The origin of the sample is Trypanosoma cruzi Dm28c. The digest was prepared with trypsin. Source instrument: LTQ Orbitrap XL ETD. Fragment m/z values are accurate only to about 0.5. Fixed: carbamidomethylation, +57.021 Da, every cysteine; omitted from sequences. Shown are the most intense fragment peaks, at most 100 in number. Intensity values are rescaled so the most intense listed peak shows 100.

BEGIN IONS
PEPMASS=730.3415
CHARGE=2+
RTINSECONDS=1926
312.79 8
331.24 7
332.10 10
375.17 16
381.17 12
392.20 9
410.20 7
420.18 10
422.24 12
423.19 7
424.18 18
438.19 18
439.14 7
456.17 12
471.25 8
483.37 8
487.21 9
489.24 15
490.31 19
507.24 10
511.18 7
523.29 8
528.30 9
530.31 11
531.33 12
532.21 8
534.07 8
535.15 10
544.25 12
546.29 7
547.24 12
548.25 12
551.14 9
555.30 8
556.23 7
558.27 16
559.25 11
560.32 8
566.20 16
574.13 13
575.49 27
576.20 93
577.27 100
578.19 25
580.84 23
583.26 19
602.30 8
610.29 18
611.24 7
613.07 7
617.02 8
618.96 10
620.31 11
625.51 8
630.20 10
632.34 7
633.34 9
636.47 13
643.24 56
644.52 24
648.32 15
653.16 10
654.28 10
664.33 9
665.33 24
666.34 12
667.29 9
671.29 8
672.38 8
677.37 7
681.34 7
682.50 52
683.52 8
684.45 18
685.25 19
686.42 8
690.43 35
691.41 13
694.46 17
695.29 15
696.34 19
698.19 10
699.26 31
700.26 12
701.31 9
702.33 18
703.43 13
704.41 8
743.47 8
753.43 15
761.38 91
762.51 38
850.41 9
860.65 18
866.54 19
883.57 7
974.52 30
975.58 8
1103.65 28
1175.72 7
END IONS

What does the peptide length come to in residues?
14 amino acid residues.

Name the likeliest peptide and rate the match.
GNNAENVALSDAER
Est. probability: 99%

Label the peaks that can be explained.
375.17 = y3+, 490.31 = y4+, 577.27 = y5+, 690.43 = y6+, 761.38 = y7+, 860.65 = y8+, 974.52 = y9+, 1103.65 = y10+, 699.26 = b7+, 883.57 = b9+, 583.26 = b6-NH3+, 681.34 = b7-H2O+, 753.43 = b8-NH3+, 578.19 = y5+ 13C, 691.41 = y6+ 13C, 700.26 = b7+ 13C, 762.51 = y7+ 13C, 975.58 = y9+ 13C